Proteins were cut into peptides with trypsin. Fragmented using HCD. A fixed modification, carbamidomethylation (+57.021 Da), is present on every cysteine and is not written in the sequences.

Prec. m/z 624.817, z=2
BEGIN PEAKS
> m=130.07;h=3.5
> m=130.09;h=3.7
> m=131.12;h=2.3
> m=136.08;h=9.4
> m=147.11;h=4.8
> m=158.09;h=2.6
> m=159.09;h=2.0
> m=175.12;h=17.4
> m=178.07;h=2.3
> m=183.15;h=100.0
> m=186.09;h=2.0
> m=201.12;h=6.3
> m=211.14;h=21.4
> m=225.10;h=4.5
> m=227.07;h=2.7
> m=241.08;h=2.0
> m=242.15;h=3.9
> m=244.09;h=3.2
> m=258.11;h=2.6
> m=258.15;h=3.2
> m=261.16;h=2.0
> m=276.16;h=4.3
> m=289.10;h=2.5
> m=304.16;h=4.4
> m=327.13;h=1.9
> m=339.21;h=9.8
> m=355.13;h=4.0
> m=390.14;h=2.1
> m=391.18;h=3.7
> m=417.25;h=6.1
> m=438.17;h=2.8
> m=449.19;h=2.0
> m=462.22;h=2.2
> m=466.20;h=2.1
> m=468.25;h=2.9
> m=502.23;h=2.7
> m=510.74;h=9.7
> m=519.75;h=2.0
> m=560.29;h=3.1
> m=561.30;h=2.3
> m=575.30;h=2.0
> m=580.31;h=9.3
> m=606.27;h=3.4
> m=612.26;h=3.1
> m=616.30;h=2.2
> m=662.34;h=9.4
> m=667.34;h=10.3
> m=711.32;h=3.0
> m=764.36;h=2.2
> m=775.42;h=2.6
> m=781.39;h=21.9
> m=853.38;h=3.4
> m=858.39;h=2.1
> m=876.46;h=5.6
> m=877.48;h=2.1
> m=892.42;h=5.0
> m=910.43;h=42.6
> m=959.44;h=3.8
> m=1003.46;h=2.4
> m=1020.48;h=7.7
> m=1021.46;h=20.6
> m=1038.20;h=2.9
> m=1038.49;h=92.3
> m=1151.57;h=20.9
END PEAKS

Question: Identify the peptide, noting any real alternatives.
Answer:
1. PIQENSYLER	confident, 99%

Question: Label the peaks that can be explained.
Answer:
183.15	a2
1038.49	y8
910.43	y7
781.39	y6
211.14	b2
1151.57	y9
1021.46	y8-NH3
175.12	y1
667.34	y5
339.21	b3
510.74	y8-H2O²⁺
136.08	Imm-Y
580.31	y4
1020.48	y8-H2O
417.25	y3
892.42	y7-H2O
304.16	y2
242.15	int. IQ
244.09	int. EN
468.25	b4
158.09	y1-NH3
258.11	int. QE
764.36	y6-NH3
616.30	parent-NH3²⁺
519.75	y8²⁺

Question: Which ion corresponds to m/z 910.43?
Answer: m/z 910.43, ion y7, the last 7 residues (ENSYLER), charge 1+.

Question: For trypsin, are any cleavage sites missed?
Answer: Zero missed sites.

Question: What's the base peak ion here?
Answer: That's a2 at m/z 183.15, in other words the first 2 residues (PI), charge 1+, minus CO.